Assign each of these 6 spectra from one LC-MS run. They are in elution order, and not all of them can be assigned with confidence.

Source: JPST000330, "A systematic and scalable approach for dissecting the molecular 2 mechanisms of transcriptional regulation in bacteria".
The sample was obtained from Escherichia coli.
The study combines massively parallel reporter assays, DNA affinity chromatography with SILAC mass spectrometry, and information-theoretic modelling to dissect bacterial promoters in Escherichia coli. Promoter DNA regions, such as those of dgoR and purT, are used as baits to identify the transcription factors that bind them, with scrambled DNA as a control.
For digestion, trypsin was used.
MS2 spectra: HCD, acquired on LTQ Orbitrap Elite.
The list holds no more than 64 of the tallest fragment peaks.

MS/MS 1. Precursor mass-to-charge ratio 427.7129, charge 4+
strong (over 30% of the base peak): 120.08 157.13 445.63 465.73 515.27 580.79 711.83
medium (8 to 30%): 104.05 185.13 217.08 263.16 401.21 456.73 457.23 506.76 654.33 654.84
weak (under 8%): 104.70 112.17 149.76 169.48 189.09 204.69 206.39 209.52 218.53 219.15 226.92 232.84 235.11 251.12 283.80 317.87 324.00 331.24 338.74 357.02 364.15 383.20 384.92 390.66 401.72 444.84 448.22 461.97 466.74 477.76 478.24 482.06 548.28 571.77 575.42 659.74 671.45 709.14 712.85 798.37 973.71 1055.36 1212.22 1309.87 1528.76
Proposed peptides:
1. ALTDFMVEFERRHG, 0.98
Mods: none; Cleavages seen: 8 of 13; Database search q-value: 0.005; Source protein: Phosphoserine aminotransferase (serC, Q8XEA7); Observed mass: 1706.822 Da
Peak identities: 104.05 imm(M); 120.08 imm(F); 157.13 a2+; 185.13 b2+; 189.09 internal TD-CO; 217.08 internal TD; 263.16 y4++; 364.15 internal TDF; 383.20 b4-H2O+; 401.21 y6++; 456.73 y7-H2O++; 457.23 y7-NH3++; 465.73 y7++; 506.76 y8-NH3++; 515.27 y8++; 548.28 b5+; 571.77 y9-H2O++; 580.79 y9++; 654.33 y10++; 711.83 y11++

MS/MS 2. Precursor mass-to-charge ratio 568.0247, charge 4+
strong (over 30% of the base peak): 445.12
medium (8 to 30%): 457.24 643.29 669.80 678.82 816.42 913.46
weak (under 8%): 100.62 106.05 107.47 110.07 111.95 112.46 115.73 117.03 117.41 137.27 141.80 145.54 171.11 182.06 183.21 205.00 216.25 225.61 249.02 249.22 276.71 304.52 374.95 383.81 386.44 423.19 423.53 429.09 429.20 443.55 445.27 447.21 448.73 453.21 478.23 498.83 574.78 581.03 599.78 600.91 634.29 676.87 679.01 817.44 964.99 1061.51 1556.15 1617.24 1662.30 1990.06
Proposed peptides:
1. RFAEADAHYHSAPPSRLQES, 0.90
Mods: none; Cleavages seen: 6 of 19; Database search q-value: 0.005; Source protein: Sodium/proline symporter (putP, P07117); Observed mass: 2268.070 Da
Peak identities: 106.05 y1+; 110.07 imm(H); 429.20 b11+++; 448.73 y8-NH3++; 457.24 y8++; 599.78 b10++; 634.29 b11-H2O++; 643.29 b11++; 669.80 b12-H2O++; 678.82 b12++; 679.01 b18+++; 816.42 y7+; 913.46 y8+

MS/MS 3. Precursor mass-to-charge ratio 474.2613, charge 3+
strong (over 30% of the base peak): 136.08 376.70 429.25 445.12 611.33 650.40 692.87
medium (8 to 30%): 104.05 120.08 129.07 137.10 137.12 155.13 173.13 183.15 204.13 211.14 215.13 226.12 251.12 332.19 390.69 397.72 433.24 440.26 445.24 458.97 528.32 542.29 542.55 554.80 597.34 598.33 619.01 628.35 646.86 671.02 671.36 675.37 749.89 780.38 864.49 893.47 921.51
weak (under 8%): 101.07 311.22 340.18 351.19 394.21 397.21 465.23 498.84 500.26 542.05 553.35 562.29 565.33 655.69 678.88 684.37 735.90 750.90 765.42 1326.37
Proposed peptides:
1. AGYARNFLVPQGK, 0.99
Mods: none; Cleavages seen: 8 of 12; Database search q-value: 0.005; Source protein: Large ribosomal subunit protein bL9 (rplI, P0A7R3); Observed mass: 1419.762 Da
Peak identities: 101.07 a2+; 120.08 imm(F); 129.07 b2+; 136.08 imm(Y); 204.13 y2+; 215.13 y4++; 332.19 y3+; 390.69 b7++; 429.25 y4+; 528.32 y5+; 565.33 y10++; 646.86 y11++; 675.37 y12++; 780.38 b7+; 893.47 b8+

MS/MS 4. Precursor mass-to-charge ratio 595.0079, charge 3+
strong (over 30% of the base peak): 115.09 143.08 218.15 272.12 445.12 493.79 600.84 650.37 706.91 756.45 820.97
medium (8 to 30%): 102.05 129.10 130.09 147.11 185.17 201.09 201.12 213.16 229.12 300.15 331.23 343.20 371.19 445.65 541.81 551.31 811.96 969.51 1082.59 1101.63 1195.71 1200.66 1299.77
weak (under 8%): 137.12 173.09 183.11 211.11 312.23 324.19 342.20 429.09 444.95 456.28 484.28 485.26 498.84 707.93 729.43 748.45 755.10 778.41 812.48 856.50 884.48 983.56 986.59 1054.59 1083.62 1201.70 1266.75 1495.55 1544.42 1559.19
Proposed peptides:
1. AAEVLVVDTRNGNILAK, 0.99
Mods: none; Cleavages seen: 11 of 16; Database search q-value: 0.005; Source protein: Uncharacterized protein YncE (yncE, Q8X9X2); Observed mass: 1782.002 Da
Peak identities: 102.05 imm(E); 115.09 a2+; 129.10 y1-H2O+; 130.09 y1-NH3+; 143.08 b2+; 147.11 y1+; 173.09 internal AE-CO; 185.17 internal VL-CO; 201.09 internal AE; 201.12 y2-NH3+; 211.11 internal EV-H2O; 213.16 internal VL; 218.15 y2+; 229.12 internal EV; 272.12 b3+; 300.15 internal AEV; 312.23 internal VLV; 324.19 internal EVL-H2O; 331.23 y3+; 342.20 internal EVL; 343.20 a4+; 371.19 b4+; 456.28 a5+; 484.28 b5+; 493.79 y9++; 551.31 y10++; 600.84 y11++; 650.37 y12++; 706.91 y13++; 756.45 y14++; 811.96 y15-H2O++; 820.97 y15++; 1054.59 b10+; 1200.66 y11+

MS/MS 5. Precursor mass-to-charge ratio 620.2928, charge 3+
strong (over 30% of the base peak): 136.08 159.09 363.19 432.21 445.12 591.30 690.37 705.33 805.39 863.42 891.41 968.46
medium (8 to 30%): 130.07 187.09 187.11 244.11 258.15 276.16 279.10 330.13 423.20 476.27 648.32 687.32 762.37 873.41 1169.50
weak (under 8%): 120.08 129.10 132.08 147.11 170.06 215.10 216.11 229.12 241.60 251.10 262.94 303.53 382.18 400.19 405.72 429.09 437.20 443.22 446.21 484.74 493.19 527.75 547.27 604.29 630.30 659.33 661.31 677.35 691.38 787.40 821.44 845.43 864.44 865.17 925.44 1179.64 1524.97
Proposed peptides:
1. ENRFTGWYDVDLSEK, 0.99
Mods: none; Cleavages seen: 11 of 14; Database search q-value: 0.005; Source protein: 2,3-bisphosphoglycerate-dependent phosphoglycerate mutase (gpmA, P62709); Observed mass: 1857.857 Da
Peak identities: 120.08 imm(F); 129.10 y1-H2O+; 136.08 imm(Y); 147.11 y1+; 159.09 imm(W); 187.11 internal DV-CO; 215.10 internal DV; 216.11 internal GW-CO; 229.12 internal DL; 244.11 internal GW; 251.10 internal YD-CO; 258.15 y2-H2O+; 276.16 y2+; 279.10 internal YD; 330.13 internal DVD; 363.19 y3+; 382.18 b3-H2O+; 400.19 b3+; 437.20 b7-H2O++; 443.22 internal DVDL; 446.21 b7++; 476.27 y4+; 484.74 y8++; 493.19 internal YDVD; 527.75 b8++; 547.27 b4+; 591.30 y5+; 630.30 b5-H2O+; 687.32 b6-H2O+; 690.37 y6+; 705.33 b6+; 805.39 y7+; 863.42 a7+; 873.41 b7-H2O+; 891.41 b7+; 968.46 y8+; 1169.50 b9+

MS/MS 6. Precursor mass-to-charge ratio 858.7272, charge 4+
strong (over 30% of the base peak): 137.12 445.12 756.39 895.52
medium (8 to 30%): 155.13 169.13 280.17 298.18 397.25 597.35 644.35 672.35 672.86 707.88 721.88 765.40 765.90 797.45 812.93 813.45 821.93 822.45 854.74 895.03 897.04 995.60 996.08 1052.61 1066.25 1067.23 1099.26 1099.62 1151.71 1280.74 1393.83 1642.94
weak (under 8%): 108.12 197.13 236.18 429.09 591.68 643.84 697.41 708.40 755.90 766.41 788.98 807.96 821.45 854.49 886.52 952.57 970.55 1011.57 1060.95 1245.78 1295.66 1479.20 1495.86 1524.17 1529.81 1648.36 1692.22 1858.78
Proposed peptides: no reliable match
Observed mass: 3430.880 Da